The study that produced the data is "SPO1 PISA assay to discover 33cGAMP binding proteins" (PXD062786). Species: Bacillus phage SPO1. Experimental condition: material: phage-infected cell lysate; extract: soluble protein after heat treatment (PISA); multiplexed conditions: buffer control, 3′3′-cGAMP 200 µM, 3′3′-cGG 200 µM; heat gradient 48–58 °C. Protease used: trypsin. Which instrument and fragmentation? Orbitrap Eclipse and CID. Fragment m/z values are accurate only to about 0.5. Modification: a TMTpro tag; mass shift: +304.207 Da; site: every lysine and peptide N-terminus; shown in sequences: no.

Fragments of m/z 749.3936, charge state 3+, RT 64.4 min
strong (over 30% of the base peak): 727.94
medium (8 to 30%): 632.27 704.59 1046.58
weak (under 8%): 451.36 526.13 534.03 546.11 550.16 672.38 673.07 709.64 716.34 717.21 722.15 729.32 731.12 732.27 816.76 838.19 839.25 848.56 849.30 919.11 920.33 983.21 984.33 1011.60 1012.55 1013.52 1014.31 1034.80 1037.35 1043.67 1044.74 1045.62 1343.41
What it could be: {"GAIYEGRPN(+0.98)GM(+15.99)NDVK": "fairly confident, 90%"}
Modified residues: deamidation on N9 and oxidation on M11 | Elemental formula: C84[13C]14H158N22[15N]4O31S | Monoisotopic mass: 2245.1658 Da | Mass error: -3.0 ppm | Cleavages seen: 3 of 14 | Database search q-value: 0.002 | Residues the ladder does not order: G1-E5, G6-N9, G10-D13, V14-K15
Peak identities: y2 at 550.16 | y6 at 983.21 | y10++ at 704.59 | b5 at 838.19 | b9++ at 632.27 | b13++ at 848.56 | b5 M+1 at 839.25 | y6 M+1 at 984.33